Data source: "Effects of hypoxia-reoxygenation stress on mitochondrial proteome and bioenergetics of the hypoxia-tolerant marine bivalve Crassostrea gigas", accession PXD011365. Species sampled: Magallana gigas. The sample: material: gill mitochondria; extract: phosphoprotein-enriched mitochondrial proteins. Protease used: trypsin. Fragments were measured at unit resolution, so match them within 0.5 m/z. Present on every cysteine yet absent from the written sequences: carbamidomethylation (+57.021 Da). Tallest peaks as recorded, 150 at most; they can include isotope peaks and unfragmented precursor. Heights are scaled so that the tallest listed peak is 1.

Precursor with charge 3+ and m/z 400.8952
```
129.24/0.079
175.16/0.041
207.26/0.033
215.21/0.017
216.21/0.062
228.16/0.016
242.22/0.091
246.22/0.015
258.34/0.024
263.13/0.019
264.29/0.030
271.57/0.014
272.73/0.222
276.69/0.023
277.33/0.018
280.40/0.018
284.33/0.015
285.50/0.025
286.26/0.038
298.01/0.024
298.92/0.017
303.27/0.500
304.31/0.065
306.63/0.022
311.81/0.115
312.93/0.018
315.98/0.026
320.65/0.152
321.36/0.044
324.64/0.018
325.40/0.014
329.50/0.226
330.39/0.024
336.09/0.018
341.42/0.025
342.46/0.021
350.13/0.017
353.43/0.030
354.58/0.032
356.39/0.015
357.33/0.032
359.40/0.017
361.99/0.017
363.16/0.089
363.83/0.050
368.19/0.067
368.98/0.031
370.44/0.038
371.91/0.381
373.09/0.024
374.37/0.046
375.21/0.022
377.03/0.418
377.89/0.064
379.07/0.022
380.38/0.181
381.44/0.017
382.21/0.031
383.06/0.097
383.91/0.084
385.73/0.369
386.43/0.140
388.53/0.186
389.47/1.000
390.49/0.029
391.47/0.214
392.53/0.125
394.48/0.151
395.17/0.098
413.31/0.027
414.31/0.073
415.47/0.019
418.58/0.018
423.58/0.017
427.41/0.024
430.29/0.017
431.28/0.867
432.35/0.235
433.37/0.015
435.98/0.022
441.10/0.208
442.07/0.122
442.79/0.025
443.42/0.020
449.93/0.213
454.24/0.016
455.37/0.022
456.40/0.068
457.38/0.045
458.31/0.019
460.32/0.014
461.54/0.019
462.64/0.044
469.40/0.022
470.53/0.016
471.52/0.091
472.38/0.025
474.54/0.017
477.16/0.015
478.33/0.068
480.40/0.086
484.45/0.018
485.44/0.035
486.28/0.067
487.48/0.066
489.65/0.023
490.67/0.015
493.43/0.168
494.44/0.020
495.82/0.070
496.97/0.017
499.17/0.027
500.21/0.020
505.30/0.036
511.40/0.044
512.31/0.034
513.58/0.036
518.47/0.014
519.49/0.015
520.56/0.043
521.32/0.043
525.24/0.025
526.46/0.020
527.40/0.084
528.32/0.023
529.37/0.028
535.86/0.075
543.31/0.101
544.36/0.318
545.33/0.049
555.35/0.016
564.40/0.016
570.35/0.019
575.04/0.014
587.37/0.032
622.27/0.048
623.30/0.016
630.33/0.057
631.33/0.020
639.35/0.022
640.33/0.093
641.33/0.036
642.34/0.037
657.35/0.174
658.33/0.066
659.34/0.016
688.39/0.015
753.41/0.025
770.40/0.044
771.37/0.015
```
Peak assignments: y1 +R (175.16) | y2 +Q (303.27) | y3 +Q (431.28) | y4 +L (544.36) | y6^2 +TN (380.38) | y8^2 +EA (480.40) | b2 +LK (242.22) | b5 +EAT (543.31) | b6 +N (657.35) | b7 +L (770.40) | b7^2 (385.73) | b8^2 +Q (449.93) | b7-H2O^2 (377.03) | b6^2 or y5^2 (329.50) | precursor-H2O^3 (395.17) | y3 M+1 (432.35) | y4 M+1 (545.33) | b7 M+1 (771.37)
Potential peptides:
- LKEATNLQQR, probability 0.99
Mods: none
Chemical formula: C50H89N17O17
Calculated mass: 1199.6622 Da
Intensity explained: 36%
Bonds covered: 7 of 9
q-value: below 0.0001
Precursor neutral mass: 1199.664 Da
Residues whose order the peaks leave open: L1-K2, E3-A4